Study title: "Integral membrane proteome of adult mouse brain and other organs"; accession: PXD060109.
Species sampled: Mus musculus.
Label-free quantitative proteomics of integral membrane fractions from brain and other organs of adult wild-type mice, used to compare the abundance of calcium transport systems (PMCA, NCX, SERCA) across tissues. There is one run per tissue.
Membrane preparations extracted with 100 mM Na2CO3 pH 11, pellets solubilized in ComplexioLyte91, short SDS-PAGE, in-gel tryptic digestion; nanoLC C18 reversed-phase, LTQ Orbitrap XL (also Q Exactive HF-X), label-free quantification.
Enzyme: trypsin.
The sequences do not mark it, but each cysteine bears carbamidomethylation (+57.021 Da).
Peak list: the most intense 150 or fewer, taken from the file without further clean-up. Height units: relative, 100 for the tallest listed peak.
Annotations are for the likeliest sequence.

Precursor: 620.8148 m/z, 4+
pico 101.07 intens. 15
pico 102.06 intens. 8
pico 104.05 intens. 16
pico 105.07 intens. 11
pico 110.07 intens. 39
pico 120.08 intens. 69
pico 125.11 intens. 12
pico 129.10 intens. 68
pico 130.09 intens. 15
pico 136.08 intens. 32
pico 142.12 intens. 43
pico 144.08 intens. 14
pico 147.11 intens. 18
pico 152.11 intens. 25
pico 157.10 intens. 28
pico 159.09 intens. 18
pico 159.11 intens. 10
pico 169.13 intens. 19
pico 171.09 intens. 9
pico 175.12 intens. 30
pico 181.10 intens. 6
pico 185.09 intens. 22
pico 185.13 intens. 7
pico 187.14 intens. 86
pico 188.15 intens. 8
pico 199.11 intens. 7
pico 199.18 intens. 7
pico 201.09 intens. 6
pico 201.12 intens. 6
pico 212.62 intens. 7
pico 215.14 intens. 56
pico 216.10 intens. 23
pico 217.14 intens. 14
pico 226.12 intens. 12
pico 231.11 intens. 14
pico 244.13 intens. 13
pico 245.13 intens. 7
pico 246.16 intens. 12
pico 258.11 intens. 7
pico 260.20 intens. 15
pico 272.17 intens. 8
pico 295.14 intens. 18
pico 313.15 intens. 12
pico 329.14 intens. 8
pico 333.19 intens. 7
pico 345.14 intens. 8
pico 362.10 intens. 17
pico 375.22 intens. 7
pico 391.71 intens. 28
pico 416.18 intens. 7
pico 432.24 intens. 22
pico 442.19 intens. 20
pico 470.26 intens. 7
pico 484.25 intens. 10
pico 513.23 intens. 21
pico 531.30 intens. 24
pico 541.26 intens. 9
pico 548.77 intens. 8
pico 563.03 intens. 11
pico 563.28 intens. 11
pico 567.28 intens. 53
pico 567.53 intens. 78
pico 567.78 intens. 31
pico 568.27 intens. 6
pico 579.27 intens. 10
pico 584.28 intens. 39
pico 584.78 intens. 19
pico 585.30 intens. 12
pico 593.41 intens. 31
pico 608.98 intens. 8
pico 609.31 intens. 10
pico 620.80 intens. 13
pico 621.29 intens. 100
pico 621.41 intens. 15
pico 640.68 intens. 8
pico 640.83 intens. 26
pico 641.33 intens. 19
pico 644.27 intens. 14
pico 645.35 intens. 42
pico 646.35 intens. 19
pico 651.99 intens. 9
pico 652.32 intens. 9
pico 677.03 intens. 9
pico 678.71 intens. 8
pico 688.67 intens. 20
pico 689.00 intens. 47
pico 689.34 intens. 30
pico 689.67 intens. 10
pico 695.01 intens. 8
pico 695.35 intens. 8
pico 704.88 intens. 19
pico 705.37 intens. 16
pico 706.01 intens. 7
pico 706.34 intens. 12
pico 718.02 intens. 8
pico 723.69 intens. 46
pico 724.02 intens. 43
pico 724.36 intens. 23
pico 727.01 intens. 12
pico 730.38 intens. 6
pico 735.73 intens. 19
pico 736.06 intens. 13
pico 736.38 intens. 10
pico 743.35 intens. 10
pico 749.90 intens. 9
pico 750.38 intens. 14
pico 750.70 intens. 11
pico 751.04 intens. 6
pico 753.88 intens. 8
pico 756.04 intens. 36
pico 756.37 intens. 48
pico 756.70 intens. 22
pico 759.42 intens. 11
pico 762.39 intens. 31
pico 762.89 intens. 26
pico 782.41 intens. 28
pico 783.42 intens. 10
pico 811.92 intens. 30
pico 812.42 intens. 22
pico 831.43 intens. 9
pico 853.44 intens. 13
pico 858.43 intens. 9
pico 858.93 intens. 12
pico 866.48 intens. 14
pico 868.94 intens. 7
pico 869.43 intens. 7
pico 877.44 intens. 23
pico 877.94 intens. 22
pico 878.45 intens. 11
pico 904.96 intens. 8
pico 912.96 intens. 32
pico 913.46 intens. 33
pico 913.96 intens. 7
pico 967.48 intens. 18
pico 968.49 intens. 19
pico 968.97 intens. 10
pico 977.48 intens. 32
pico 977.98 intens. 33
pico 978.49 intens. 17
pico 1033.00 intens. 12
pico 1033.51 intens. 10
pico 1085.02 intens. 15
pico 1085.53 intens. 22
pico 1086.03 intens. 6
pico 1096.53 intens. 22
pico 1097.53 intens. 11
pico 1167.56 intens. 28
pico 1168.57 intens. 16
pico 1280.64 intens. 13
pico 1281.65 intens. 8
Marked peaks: 101.07 immonium Q | 102.06 immonium E | 104.05 immonium M | 110.07 immonium H | 157.10 internal PS-28 | 159.09 immonium W | 175.12 y1 | 181.10 internal TP-18 | 185.09 internal PS | 185.13 internal LA | 187.14 a2 | 188.15 a2 isotope | 199.11 internal TP | 201.09 internal EA | 215.14 b2 | 216.10 internal SQ | 244.13 internal DK | 246.16 y2 | 258.11 internal QE | 295.14 internal PSQ-18 | 313.15 internal PSQ | 329.14 internal QEA | 345.14 internal SQE | 391.71 y6^2 | 416.18 internal SQEA | 432.24 y3 | 442.19 internal PSQE | 470.26 y12^3 | 484.25 y8^2 | 513.23 internal PSQEA | 531.30 y4 | 548.77 y9^2 | 567.28 y20^4 | 567.53 y20^4 isotope | 567.78 y20^4 2nd isotope | 584.28 y10^2 | 584.78 y10^2 isotope | 585.30 y15^3 | 608.98 y16^3 | 609.31 y16^3 isotope | 640.83 y11^2 | 641.33 y11^2 isotope | 644.27 internal PSQEAM | 645.35 y5 | 646.35 y5 isotope | 651.99 y17^3 | 652.32 y17^3 isotope | 704.88 y12^2 | 723.69 y19^3 | 724.02 y19^3 isotope | 724.36 y19^3 2nd isotope | 753.88 y13-17^2 | 756.04 y20^3 | 756.37 y20^3 isotope | 756.70 y20^3 2nd isotope | 762.39 y13^2 | 762.89 y13^2 isotope | 782.41 y6 | 811.92 y14^2 | 812.42 y14^2 isotope | 853.44 y7 | 868.94 y15-17^2 | 877.44 y15^2 | 912.96 y16^2 | 913.46 y16^2 isotope | 913.96 y16^2 2nd isotope | 967.48 y8 | 968.49 y17-18^2 | 968.97 y17-17^2 | 977.48 y17^2 | 977.98 y17^2 isotope | 978.49 y17^2 2nd isotope | 1033.00 y18-17^2 | 1085.02 y19^2 | 1085.53 y19^2 isotope | 1086.03 y19^2 2nd isotope | 1096.53 y9 | 1097.53 y9 isotope | 1167.56 y10 | 1168.57 y10 isotope | 1280.64 y11 | 1281.65 y11 isotope
Putative IDs:
- LTPSQEAMVDKLAENAHNVWAR (0.99)
Modified residues: none
Formula: C107H170N32O34S
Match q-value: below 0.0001
Source protein: Ryanodine receptor 2 (Ryr2, E9Q401)
Protein's organism: Mus musculus
Observed mass: 2479.230 Da